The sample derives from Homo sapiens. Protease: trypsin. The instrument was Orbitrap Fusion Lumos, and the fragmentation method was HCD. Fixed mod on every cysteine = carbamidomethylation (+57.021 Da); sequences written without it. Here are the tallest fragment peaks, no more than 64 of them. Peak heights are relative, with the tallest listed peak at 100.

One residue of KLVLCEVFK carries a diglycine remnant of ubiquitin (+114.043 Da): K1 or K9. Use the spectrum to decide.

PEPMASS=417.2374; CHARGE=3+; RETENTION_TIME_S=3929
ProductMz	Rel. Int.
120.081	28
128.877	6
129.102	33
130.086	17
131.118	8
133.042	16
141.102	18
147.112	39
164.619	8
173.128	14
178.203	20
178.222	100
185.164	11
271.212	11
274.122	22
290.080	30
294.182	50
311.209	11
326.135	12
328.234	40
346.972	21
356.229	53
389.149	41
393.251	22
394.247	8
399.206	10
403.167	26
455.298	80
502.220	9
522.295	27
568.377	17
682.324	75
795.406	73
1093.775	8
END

The ions b3 at 455.298, y5 at 682.324 and y6 at 795.406 fit K1 and not K9. The location is K1: K(gg)LVLCEVFK.

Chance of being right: 99%
Ion assignments: b3 (455.298) | y5 (682.324) | y6 (795.406) | b2 (356.229) | y2 (294.182) | internal-CEV (389.149) | a2 (328.234) | y1 (147.112) | y1-H2O (129.102) | internal-CE (290.080) | immonium F (120.081) | y4 (522.295) | internal-LCE (403.167) | y3 (393.251) | internal-LC (274.122) | y1-NH3 (130.086) | b4 (568.377) | immonium C(cam) (133.042)